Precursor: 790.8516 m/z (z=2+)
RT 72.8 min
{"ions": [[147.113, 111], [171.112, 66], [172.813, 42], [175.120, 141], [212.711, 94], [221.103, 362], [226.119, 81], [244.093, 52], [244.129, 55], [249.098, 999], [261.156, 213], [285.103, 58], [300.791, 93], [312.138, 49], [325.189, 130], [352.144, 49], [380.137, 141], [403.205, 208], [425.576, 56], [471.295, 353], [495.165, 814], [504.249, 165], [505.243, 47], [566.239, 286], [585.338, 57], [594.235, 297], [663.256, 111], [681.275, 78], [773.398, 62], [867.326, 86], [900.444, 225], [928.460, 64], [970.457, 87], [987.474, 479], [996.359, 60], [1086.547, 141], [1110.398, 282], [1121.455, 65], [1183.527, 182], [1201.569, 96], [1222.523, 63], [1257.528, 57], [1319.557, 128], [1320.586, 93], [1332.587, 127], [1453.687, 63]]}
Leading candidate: (pyro)-QHMDVSGEENPLNK
Estimated probability: 99%
Competing matches: -
Theoretical neutral mass: 1579.6937 Da
Explained intensity: 75%
Cleavages seen: 10 of 13
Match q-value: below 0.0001
Neutral mass: 1579.689 Da
Ion assignments: b2 at 249.10, b4 at 495.17, y9 at 987.47, a2 at 221.10, y4 at 471.30, b5 at 594.24, a5 at 566.24, b10 at 1110.40, y8 at 900.44, y2 at 261.16, y10 at 1086.55, b3 at 380.14, int. NPL at 325.19, y12 at 1332.59, b6-H2O at 663.26, y1 at 147.11, y11 at 1201.57, y9-NH3 at 970.46, b8 at 867.33, b6 at 681.28, b9 at 996.36, y5 at 585.34, y2-NH3 at 244.13, int. EN at 244.09, a3 at 352.14

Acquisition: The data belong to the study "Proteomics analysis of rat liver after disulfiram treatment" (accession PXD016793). Biological source: Rattus norvegicus. Conditions of this sample: strain: Sprague-Dawley; material: liver; treatment: none (standard diet alone); dose: 0 mg/kg body weight; medium: standard diet; time: 12 weeks. Enzymatic digestion was performed using trypsin. Instrument and fragmentation method: Q Exactive, HCD.